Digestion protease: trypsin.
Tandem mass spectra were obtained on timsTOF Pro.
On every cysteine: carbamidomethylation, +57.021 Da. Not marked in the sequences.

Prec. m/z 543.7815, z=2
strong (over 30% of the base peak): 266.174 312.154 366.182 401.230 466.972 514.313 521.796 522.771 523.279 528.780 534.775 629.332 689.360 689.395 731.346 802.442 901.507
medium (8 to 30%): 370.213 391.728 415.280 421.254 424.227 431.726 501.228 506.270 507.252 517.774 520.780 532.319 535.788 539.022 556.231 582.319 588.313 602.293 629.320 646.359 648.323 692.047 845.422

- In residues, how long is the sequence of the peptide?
  Residue count: 9.

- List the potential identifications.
  1. [-17.0265]-QISEDLRSR: 0.95

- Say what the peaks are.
  y4++ 266.174; y5 +D 646.359; y7++ +SE 431.726; b3 +[-17.0265]-QIS 312.154; b5 +ED 556.231; y3-NH3 401.230; y4-NH3 514.313; y5-NH3 629.332; y7-NH3 845.422; parent-H2O++ 534.775

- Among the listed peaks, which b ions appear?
  b3 and b5.

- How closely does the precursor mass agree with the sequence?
  Error +1.8 ppm vs. calculated m/z 543.7805.